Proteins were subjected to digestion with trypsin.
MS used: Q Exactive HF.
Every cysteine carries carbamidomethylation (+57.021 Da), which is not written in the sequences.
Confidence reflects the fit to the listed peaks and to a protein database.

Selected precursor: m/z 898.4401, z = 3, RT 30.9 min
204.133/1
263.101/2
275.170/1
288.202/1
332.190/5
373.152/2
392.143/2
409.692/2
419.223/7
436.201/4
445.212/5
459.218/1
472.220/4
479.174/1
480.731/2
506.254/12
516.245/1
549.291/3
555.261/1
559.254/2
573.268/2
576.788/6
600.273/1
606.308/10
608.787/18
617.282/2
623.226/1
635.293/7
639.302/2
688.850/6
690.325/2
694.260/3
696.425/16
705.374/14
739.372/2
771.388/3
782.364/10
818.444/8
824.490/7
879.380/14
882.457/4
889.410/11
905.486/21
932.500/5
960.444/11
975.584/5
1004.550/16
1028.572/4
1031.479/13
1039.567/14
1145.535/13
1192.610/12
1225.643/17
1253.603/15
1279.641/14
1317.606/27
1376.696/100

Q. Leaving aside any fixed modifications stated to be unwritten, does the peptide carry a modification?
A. Yes. What should be reported: oxidation on M6.

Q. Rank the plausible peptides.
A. {"IRGESM(ox)QAAANATPSGMVSIVGLDSSK": "confident"}

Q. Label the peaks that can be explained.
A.
ion	m/z
y4	436.201
y5	549.291
y6	606.308
y7	705.374
y8	818.444
y9	905.486
y10	1004.550
y12	1192.610
y13	1279.641
y14	1376.696
y14(2+)	688.850
y15(2+)	739.372
b6	690.325
b7(2+)	409.692
b8	889.410
b8(2+)	445.212
b9	960.444
b9(2+)	480.731
b10	1031.479
b10(2+)	516.245
b11	1145.535
b11(2+)	573.268
b12(2+)	608.787
b13	1317.606
b9-NH3(2+)	472.220
b12-NH3(2+)	600.273
int(PSGM)	373.152
int(PSGMVS)	559.254

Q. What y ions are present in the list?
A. y4, y5, y6, y7, y8, y9, y10, y12, y13, y14 and y15.